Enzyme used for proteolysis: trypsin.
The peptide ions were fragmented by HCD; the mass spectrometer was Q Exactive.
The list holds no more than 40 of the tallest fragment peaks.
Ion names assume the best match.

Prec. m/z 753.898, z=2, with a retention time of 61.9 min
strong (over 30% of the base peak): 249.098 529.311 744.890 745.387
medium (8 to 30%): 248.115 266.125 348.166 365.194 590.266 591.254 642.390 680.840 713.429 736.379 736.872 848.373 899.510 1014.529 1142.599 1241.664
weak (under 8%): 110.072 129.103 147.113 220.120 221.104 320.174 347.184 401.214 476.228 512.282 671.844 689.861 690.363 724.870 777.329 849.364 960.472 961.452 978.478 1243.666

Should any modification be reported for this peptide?
No modification to report.

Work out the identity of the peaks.
m/z 147.113: y1 +K
m/z 529.311: y4 +PRE
m/z 642.390: y5 +I
m/z 713.429: y6 +A
m/z 899.510: y7 +W
m/z 1014.529: y8 +D
m/z 1142.599: y9 +Q
m/z 1241.664: y10 +V
m/z 689.861: y11++ +H
m/z 266.125: b2 +QH
m/z 365.194: b3 +V
m/z 978.478: b8
m/z 680.840: b11++ +PRE
m/z 129.103: y1-H2O
m/z 512.282: y4-NH3
m/z 248.115: b2-H2O
m/z 249.098: b2-NH3
m/z 347.184: b3-H2O
m/z 348.166: b3-NH3
m/z 476.228: b4-NH3
m/z 590.266: b5-H2O
m/z 591.254: b5-NH3
m/z 777.329: b6-NH3
m/z 848.373: b7-NH3
m/z 960.472: b8-H2O
m/z 961.452: b8-NH3
m/z 671.844: b11-H2O++
m/z 744.890: prec-H2O++
m/z 745.387: prec-NH3++
m/z 110.072: H immonium
m/z 690.363: y11++ isotope

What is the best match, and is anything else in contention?
QHVQDWAIPREK (confidence 99%)

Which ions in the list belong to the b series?
b2, b3, b8 and b11.

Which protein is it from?
L-gulonolactone oxidase (Gulo, P58710), residues 304 to 315.